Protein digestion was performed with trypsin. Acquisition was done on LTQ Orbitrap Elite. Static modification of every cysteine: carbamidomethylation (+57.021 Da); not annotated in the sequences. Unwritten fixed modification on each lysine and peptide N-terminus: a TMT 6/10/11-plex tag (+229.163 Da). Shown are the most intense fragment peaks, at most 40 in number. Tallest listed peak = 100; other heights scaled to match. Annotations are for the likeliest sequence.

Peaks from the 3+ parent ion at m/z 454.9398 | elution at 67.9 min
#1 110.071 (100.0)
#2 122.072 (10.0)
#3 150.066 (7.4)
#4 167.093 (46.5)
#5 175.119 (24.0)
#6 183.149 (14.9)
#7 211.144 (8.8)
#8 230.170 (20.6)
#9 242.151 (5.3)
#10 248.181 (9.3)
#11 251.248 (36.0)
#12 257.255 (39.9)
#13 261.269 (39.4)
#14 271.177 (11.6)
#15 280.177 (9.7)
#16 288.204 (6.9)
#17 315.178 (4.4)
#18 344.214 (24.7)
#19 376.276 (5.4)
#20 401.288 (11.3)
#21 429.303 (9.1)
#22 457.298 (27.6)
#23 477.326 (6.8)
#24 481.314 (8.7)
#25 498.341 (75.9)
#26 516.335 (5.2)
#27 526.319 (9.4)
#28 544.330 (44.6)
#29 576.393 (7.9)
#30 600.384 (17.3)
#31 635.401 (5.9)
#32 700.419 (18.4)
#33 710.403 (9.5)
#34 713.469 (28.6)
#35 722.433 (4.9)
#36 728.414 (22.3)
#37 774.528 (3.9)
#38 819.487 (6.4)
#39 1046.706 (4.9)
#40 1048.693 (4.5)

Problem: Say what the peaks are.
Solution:
175.119 y_1 +R
288.204 y_2 +L
401.288 y_3 +I
498.341 y_4 +P
635.401 y_5 +H
722.433 y_6 +S
819.487 y_7 +P
344.214 b_1 +N
457.298 b_2 +L
544.330 b_3 +S
728.414 b_5 +PS
271.177 y_2-NH3
481.314 y_4-NH3
526.319 b_3-H2O
710.403 b_5-H2O
429.303 a_2
516.335 a_3
700.419 a_5
183.149 PI-CO internal
211.144 PI internal
110.071 Imm-H
230.170 whole tag

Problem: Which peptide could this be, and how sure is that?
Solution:
1. NLSPSHPILR: 99%

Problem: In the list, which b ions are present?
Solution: b1, b2, b3 and b5.

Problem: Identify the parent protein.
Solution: Arachidonate 5-lipoxygenase (MGAL_10B085277, A0A8B6DH95), residues 198 to 207.